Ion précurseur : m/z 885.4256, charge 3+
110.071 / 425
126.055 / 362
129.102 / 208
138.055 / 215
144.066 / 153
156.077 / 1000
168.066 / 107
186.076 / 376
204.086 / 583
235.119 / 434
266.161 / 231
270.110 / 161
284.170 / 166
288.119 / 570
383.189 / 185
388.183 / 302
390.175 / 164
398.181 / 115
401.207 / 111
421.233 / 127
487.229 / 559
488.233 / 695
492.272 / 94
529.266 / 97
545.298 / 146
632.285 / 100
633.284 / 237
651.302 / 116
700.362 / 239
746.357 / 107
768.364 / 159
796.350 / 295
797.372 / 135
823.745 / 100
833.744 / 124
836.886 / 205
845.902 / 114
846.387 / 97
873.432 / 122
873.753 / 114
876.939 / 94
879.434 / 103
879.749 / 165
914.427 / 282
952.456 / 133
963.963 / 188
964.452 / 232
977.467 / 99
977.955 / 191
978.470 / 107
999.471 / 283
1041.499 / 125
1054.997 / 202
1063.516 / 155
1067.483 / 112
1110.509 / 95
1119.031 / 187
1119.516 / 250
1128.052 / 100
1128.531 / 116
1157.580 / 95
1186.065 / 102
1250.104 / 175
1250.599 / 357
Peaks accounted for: {"y1": 156.08, "y2": 284.17, "y3": 421.23, "y4": 492.27, "y6": 700.36, "y8": 952.46, "y9": 1067.48, "y15^2": 845.90, "y16^2": 914.43, "y17^2": 963.96, "y18^2": 999.47, "y19^2": 1063.52, "b3": 288.12, "b4": 401.21, "b5": 529.27, "b18^2": 977.96, "b22^2": 1186.07, "b23^2": 1250.10, "y2-18": 266.16, "y7-18": 797.37, "y15-18^2": 836.89, "y19-17^2": 1055.00, "y20-17^2": 1119.03, "b3-18": 270.11, "b4-18": 383.19, "prec-18^3": 879.43, "prec-17^3": 879.75, "Imm-H": 110.07, "b23^2 isotope": 1250.60}
Putative peptide: ADTLQQAVHEATGHKDHDHAAHKH, very high, 99%
Modified residues: none | Molecular formula: C111H168N40O37 | Calculated monoisotopic mass: 2653.2494 Da | Error: +2.1 ppm | Explained intensity: 47% | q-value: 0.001 | Neutral mass: 2653.255 Da | Stretches of unproven order: A1-T3, E10-K15, H17-D18, H19-A20

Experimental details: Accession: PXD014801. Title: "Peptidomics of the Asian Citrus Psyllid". The biological source of the sample is Diaphorina citri. Data were acquired on peptides that had not been treated with a protease. Instrument: Orbitrap Fusion Lumos.